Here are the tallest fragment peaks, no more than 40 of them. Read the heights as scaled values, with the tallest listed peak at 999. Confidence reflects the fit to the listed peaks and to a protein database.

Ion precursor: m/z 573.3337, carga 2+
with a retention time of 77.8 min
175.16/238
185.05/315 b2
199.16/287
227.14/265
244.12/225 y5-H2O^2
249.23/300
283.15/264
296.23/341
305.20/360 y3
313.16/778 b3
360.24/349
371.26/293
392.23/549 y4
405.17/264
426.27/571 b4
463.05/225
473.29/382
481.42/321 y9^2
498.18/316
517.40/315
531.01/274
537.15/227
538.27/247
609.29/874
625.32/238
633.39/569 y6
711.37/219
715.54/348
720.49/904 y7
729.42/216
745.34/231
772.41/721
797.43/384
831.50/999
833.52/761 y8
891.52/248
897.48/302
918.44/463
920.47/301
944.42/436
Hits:
1. LAQLSQLSASK, probability 99%
Calculated mass: 1144.6452 Da
Mass error: +6.7 ppm
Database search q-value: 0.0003
Protein match: Ras family protein (CGC20_26015, A0A3S5H7K4)
Residues: 176-186
Protein's organism: Leishmania donovani
Neutral mass: 1144.653 Da

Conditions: Organism: Leishmania donovani. The sample: strain: HU3; material: promastigote cells; time: mid-logarithmic growth phase; medium: RPMI with 10% fetal bovine serum and hemin. Digestion: trypsin. Which instrument? LTQ Orbitrap Velos. Low-resolution MS/MS; allow 0.5 m/z on fragment masses.